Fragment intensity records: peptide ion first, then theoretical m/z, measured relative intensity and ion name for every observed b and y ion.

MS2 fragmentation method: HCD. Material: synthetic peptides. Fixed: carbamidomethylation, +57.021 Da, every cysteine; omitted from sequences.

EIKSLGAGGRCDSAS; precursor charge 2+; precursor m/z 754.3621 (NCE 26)
(571.345 17) [b5]
(622.806 33) [b12++]
(633.299 100) [y13++]
(689.841 33) [y14++]
(701.841 50) [b14++]
(809.321 33) [y8]
(937.379 83) [y10]
(1050.463 33) [y11]
(1137.495 67) [y12]

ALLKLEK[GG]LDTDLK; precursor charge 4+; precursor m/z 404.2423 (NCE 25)
(147.113 32) [y1]
(185.128 51) [b2]
(238.639 7) [y4++]
(260.197 100) [y2]
(296.153 6) [y5++]
(375.224 29) [y3]
(473.764 16) [y7++]
(476.271 50) [y4]
(477.280 69) [y11+++]
(514.975 16) [y12+++]
(591.298 81) [y5]
(594.827 26) [y9++]
(658.875 83) [y10++]
(704.383 34) [y6]
(715.417 42) [y11++]

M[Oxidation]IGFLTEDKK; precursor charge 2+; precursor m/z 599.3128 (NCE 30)
(147.113 12) [y1]
(261.127 21) [b2]
(275.208 22) [y2]
(318.148 15) [b3]
(390.235 8) [y3]
(465.217 7) [b4]
(469.253 5) [y8++]
(519.277 5) [y4]
(578.301 4) [b5]
(620.325 19) [y5]
(733.409 21) [y6]
(880.477 15) [y7]
(923.418 5) [b8]
(937.499 100) [y8]
(1050.583 8) [y9]

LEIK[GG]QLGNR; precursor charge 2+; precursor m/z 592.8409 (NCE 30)
(175.119 20) [y1]
(243.134 93) [b2]
(289.162 10) [y2]
(346.183 69) [y3]
(415.236 30) [y6++]
(459.267 49) [y4]
(471.778 76) [y7++]
(587.326 100) [y5]
(598.356 7) [b4]
(726.414 6) [b5]
(829.464 91) [y6]
(942.548 69) [y7]
(1071.591 14) [y8]

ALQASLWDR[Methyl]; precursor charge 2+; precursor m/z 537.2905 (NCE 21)
(185.128 31) [b2]
(189.135 6) [y1]
(304.162 10) [y2]
(313.187 44) [b3]
(345.682 1) [y5++]
(384.224 24) [b4]
(445.230 100) [y7++]
(471.256 9) [b5]
(490.241 40) [y3]
(501.772 12) [y8++]
(584.340 7) [b6]
(603.325 22) [y4]
(690.357 55) [y5]
(761.394 81) [y6]
(770.420 3) [b7]
(885.446 2) [b8]
(889.453 43) [y7]

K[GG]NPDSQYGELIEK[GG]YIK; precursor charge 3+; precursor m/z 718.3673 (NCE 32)
(147.113 27) [y1]
(260.197 15) [y2]
(285.138 3) [b4++]
(328.654 6) [b5++]
(357.188 38) [b2]
(392.683 3) [b6++]
(423.260 28) [y3]
(454.266 8) [y6++]
(474.215 4) [b7++]
(502.725 7) [b8++]
(510.808 5) [y7++]
(567.247 7) [b9++]
(569.268 15) [b4]
(575.329 1) [y8++]
(603.840 2) [y9++]
(623.789 3) [b10++]
(656.300 14) [b5]
(665.398 44) [y4]
(685.372 3) [y10++]
(784.358 60) [b6]
(794.441 100) [y5]
(898.957 16) [y14++]
(907.525 88) [y6]
(947.422 15) [b7]
(1004.443 14) [b8]
(1020.609 45) [y7]
(1133.486 32) [b9]
(1149.651 16) [y8]
(1206.673 47) [y9]
(1246.570 11) [b10]
(1369.736 16) [y10]
(1488.697 1) [b12]
(1584.827 2) [y12]

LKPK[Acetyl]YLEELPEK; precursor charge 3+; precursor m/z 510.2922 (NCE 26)
(147.113 11) [y1]
(187.108 3) [y3++]
(242.186 22) [b2]
(243.650 1) [y4++]
(255.176 5) [b4++]
(276.155 5) [y2]
(336.708 12) [b5++]
(372.692 1) [y6++]
(373.208 100) [y3]
(393.250 9) [b6++]
(429.234 7) [y7++]
(457.771 7) [b7++]
(486.292 30) [y4]
(509.345 13) [b4]
(510.766 3) [y8++]
(522.292 5) [b8++]
(595.819 1) [y9++]
(615.335 55) [y5]
(644.345 94) [y10++]
(672.408 50) [b5]
(708.393 28) [y11++]
(744.377 98) [y6]
(785.492 14) [b6]
(857.461 26) [y7]
(914.535 8) [b7]
(1020.525 11) [y8]
(1043.577 16) [b8]
(1156.661 1) [b9]

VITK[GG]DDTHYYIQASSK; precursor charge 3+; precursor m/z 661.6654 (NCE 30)
(147.113 8) [y1]
(213.160 17) [b2]
(234.145 6) [y2]
(314.207 2) [b3]
(321.177 7) [y3]
(392.214 8) [y4]
(520.273 9) [y5]
(548.775 4) [y9++]
(599.299 6) [y10++]
(633.357 7) [y6]
(656.812 2) [y11++]
(714.326 13) [y12++]
(796.420 13) [y7]
(835.394 16) [y13++]
(875.426 3) [b14++]
(885.918 100) [y14++]
(942.460 15) [y15++]
(959.483 14) [y8]
(1096.542 4) [y9]
(1427.644 4) [y12]

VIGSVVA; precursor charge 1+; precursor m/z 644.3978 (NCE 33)
(189.123 43) [y2]
(213.160 100) [b2]
(270.181 57) [b3]
(288.192 8) [y3]
(357.213 96) [b4]
(456.282 55) [b5]